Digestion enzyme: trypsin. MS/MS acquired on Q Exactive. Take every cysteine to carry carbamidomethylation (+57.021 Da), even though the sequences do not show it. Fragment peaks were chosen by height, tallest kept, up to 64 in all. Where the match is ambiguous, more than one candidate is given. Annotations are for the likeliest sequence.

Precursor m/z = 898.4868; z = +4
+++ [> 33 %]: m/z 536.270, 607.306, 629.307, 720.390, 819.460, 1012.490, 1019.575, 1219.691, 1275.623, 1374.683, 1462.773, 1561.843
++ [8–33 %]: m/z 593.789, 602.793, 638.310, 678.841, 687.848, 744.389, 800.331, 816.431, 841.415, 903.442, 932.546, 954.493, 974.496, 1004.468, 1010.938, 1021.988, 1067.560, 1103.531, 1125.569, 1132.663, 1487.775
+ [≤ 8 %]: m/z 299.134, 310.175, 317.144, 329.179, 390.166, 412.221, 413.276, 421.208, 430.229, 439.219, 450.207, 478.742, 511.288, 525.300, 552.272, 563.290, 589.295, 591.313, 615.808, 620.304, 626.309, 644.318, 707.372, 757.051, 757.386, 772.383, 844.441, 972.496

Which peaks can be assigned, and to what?
ion	m/z
y2	310.175
y3	439.219
y4	536.270
y5	607.306
y6	720.390
y7	819.460
y8	932.546
y9	1019.575
y10	1132.663
y11	1219.691
y13	1462.773
y14	1561.843
b5	591.313
b7	816.431
b8	903.442
b9	974.496
b10	1103.531
b10^2	552.272
b11^2	602.793
b12	1275.623
b12^2	638.310
b13	1374.683
b13^2	687.848
b14	1487.775
b14^2	744.389
b16^2	844.441
y3-18	421.208
y5-18	589.295
b9-18^2	478.742
b11-18^2	593.789
b12-18^2	629.307
b13-18^2	678.841
int(SGAT)	317.144
int(QSI)	329.179
int(PEY)	390.166
int(VLLS)	413.276

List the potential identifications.
VTFKDPQSAETAVLLSGATIVDQSISIVLAPEYK (prob. 0.99)

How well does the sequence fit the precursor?
Theory gives m/z 898.4856; the error is then +1.4 ppm.